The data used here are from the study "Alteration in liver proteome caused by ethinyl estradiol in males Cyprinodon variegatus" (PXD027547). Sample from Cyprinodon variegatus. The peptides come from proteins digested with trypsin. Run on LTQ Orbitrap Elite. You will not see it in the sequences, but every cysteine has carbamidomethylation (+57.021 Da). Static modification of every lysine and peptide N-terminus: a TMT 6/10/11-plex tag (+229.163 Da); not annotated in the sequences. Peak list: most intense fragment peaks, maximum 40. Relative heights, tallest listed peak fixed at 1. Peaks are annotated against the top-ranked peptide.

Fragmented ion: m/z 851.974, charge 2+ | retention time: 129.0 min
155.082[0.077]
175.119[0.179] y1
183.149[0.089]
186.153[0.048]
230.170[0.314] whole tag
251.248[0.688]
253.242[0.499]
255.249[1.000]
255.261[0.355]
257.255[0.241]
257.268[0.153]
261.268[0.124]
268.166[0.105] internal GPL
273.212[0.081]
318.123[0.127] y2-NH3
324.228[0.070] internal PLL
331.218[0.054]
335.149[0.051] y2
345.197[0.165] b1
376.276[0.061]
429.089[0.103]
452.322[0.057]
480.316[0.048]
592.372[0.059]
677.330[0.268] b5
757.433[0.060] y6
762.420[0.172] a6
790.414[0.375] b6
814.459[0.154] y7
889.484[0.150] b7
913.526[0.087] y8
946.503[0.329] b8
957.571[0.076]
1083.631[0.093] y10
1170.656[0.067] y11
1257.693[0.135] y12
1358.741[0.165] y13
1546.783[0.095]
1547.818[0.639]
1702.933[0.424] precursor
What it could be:
1. DTSSGLVGPLLVCR | 99%
Modified residues: only the fixed ones; Elemental formula: C70[13C]4H128N19[15N]O23S; Cleavages seen: 10 of 13; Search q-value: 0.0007; Observed mass: 1701.933 Da; Stretches of unproven order: P9-V12